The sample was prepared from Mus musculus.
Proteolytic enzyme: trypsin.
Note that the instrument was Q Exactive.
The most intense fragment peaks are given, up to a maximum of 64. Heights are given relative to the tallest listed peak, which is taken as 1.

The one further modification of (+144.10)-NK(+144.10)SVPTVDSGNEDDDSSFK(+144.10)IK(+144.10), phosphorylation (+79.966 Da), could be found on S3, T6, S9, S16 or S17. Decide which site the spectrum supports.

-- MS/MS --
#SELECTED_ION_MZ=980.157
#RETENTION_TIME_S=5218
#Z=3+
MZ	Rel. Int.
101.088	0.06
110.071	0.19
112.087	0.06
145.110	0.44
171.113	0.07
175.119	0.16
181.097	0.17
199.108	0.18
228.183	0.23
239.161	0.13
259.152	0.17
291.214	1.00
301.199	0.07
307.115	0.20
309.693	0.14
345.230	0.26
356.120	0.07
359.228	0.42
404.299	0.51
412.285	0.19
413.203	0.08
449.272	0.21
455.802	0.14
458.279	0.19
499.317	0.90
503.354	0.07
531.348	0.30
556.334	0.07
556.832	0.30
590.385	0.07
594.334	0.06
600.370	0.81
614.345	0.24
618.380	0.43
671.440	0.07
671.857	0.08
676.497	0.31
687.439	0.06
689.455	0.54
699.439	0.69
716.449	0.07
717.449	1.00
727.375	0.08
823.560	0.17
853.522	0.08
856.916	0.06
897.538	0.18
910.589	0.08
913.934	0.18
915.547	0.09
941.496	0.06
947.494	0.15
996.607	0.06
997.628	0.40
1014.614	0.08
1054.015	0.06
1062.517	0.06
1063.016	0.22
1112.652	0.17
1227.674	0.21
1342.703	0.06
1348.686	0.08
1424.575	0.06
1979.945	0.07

The modification is located at S9, i.e. (+144.10)-NK(+144.10)SVPTVDS(+79.97)GNEDDDSSFK(+144.10)IK(+144.10). Evidence: b_6(2+) at 458.279, b_6 at 915.547 and b_7 at 1014.614. Fits S9. Does not fit T6. Evidence: b_4(2+) at 359.228, b_3 at 618.380 and b_4 at 717.449. Fits S9. Does not fit S3. What is seen for y_6(2+) at 499.317, y_7(2+) at 556.832 and y_6 at 997.628 fits S9 and does not fit S16.

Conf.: 99%
Fragment annotation:
- whole tag, 145.110
- int PT-28, 171.113
- int PT-18, 181.097
- int PT, 199.108
- b_1, 259.152
- y_1, 291.214
- b_3(2+), 309.693
- b_4(2+), 359.228
- y_2, 404.299
- y_4(2+), 412.285
- int PTVD, 413.203
- b_6-18(2+), 449.272
- y_5(2+), 455.802
- b_6(2+), 458.279
- y_6(2+), 499.317
- a_2, 503.354
- b_2, 531.348
- y_7(2+), 556.832
- a_3, 590.385
- int SSFK(+144.10), 594.334
- b_3-18, 600.370
- y_8(2+), 614.345
- b_3, 618.380
- y_9(2+), 671.857
- y_3, 676.497
- a_4, 689.455
- b_4-18, 699.439
- b_4, 717.449
- y_10-18(2+), 727.375
- y_4, 823.560
- b_6-18, 897.538
- y_5, 910.589
- y_14-98(2+), 913.934
- b_6, 915.547
- prec-98(3+), 947.494
- b_7-18, 996.607
- y_6, 997.628
- b_7, 1014.614
- y_17-98(2+), 1062.517
- y_7, 1112.652
- y_8, 1227.674
- y_9, 1342.703